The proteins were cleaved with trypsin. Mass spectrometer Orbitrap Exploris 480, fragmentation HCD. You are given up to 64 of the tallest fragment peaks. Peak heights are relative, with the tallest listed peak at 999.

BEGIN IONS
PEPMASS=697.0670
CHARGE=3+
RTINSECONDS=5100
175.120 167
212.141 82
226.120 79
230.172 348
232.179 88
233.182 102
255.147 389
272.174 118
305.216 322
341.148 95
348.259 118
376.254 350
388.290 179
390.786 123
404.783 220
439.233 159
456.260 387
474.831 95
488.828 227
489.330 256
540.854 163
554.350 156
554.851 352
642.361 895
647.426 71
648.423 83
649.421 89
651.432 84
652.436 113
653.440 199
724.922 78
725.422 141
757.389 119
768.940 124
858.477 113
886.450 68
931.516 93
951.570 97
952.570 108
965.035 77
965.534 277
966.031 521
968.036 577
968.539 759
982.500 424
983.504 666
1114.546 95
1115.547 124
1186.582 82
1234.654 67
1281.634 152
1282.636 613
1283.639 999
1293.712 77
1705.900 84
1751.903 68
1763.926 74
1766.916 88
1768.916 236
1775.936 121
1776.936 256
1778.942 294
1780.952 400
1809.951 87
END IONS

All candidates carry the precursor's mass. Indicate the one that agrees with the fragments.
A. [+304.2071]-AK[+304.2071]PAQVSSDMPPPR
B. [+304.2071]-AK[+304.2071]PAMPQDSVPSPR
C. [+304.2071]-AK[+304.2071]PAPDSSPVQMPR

Candidate B: [+304.2071]-AK[+304.2071]PAMPQDSVPSPR. Matched b and y ions stand at 6 for A, 11 for B and 6 for C.

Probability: 99%
Ion assignments: 175.120 is y1, 255.147 is y2-NH3, 272.174 is y2, 305.216 is cleaved tag, 341.148 is int. PQD, 348.259 is a1, 376.254 is b1, 404.783 is b2^2, 439.233 is y4-NH3, 456.260 is y4, 488.828 is b4^2, 489.330 is b4^2 13C, 554.350 is b5^2, 642.361 is y6, 757.389 is y7, 982.500 is y9, 1281.634 is y12